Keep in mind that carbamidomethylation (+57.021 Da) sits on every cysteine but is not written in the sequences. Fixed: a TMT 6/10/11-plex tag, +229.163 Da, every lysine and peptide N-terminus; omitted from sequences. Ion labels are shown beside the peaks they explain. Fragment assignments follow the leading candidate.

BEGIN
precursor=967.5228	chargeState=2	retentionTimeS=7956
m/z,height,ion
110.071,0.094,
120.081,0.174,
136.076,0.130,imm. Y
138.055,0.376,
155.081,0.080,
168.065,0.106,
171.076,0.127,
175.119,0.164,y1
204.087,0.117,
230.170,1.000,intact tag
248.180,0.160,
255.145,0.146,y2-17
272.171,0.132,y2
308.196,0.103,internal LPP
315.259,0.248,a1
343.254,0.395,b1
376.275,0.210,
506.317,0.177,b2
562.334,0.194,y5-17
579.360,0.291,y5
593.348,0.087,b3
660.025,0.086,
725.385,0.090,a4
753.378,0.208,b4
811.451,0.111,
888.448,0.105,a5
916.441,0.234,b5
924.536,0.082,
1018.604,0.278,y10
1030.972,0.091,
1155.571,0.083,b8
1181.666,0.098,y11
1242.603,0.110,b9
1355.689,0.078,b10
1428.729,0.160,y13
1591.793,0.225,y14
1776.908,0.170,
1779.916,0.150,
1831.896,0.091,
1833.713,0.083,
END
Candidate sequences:
- LYSCYPAASLPPLPR 99%
Modifications: only the fixed ones
Mass error: -1.2 ppm
Bond coverage: 10 of 14
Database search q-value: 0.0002
Source protein: HCLS1-binding protein 3 (Hs1bp3, Q3TC93)
Order taken from the database: P6-A8, P11-L13

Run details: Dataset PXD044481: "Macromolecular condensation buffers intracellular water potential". This sample is of Mus musculus origin. Recorded for this sample: material: primary lung fibroblasts; tmt channels: control, hypoosmotic, hyperosmotic, low temperature, high temperature (duplicates) mixed in one run. The enzyme used for digestion was trypsin. Fragmentation by HCD; spectra measured on Q Exactive.